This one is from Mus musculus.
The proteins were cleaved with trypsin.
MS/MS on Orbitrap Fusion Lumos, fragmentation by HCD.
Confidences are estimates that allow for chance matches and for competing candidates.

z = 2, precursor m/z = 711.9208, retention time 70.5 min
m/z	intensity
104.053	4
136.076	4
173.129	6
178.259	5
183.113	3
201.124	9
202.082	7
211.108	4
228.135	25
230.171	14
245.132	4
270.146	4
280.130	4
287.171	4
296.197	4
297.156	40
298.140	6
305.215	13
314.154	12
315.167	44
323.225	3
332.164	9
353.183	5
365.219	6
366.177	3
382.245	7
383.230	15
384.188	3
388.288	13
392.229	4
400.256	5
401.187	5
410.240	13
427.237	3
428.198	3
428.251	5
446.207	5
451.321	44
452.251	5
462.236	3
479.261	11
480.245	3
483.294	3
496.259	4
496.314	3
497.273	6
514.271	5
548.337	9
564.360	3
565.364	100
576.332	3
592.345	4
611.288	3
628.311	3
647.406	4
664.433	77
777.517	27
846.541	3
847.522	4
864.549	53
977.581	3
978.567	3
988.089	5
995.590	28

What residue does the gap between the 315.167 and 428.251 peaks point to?
Between the peaks lies a gap of 113.084, matching leucine or isoleucine (L/I), for which the residue mass is 113.084.

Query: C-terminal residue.
K = lysine.

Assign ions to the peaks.
y1 (451.32), y2 (565.36), y3 (664.43), y4 (777.52), y5 (864.55), y6 (995.59), b2 (228.14), b3 (315.17), b4 (428.25), y2-17 (548.34), y3-17 (647.41), y5-18 (846.54), y5-17 (847.52), y6-18 (977.58), y6-17 (978.57), b2-17 (211.11), b3-18 (297.16), b3-17 (298.14), b4-18 (410.24), b6-18 (628.31), a3 (287.17), a4 (400.26), int(SL-28) (173.13), int(SL-18) (183.11), int(SL) (201.12), int(NS) (202.08), int(LM) (245.13), int(SLM-18) (314.15), int(SLM) (332.16), int(NSLM) (446.21), M immonium (104.05), cleaved tag (305.22)

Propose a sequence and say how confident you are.
1) LNSLMSLVNK[+304.2071]: 99%

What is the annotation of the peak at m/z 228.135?
The peak at m/z 228.135 belongs to b2, i.e. the first 2 residues (LN), charge 1+.

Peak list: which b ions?
b2, b3 and b4.

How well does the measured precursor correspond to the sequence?
We calculate m/z 711.9191, so the error is +2.4 ppm.

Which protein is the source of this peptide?
26S proteasome non-ATPase regulatory subunit 12 (Psmd12, Q9D8W5), residues 432 to 441.